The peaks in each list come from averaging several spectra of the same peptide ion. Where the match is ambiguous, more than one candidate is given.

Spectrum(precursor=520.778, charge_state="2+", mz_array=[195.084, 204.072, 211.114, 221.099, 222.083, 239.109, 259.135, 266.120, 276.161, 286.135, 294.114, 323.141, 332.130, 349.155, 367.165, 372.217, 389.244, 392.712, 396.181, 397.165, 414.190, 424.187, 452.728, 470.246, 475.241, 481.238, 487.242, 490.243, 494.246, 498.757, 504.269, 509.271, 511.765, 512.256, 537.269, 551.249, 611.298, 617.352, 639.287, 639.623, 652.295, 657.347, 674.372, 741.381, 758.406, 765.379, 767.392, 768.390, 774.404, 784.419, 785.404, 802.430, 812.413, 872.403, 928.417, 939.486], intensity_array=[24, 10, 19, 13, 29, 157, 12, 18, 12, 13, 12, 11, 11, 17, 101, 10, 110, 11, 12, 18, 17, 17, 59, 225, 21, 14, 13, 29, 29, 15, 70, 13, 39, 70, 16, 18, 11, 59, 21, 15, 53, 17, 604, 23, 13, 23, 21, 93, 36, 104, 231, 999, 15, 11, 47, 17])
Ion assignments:
m/z 211.114: a2
m/z 221.099: b2-18
m/z 239.109: b2
m/z 259.135: y2-17
m/z 266.120: int. HQ
m/z 276.161: y2
m/z 286.135: int. GLD
m/z 323.141: int. HQG
m/z 349.155: b3-18
m/z 367.165: b3
m/z 372.217: y3-17
m/z 389.244: y3
m/z 392.712: y7-18(2+)
m/z 414.190: int. QGLD
m/z 424.187: b4
m/z 470.246: y8(2+)
m/z 487.242: y4-17
m/z 504.269: y4
m/z 509.271: a5
m/z 511.765: precursor-18(2+)
m/z 512.256: precursor-17(2+)
m/z 537.269: b5
m/z 617.352: y5
m/z 652.295: b6
m/z 657.347: y6-17
m/z 674.372: y6
m/z 765.379: b7
m/z 784.419: y7-18
m/z 785.404: y7-17
m/z 802.430: y7
m/z 939.486: y8
Match: THQGLDLTR
ID confidence: almost certain
Alternatives: n/a
Mods: none; Formula: C43H73N15O15; Calculated monoisotopic mass: 1039.5411 Da; Intensity explained: 84%; Cleavages seen: 7 of 8; Stretches of unproven order: T8-R9

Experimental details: Sample species: Zea mays. Fragmentation was carried out by CID.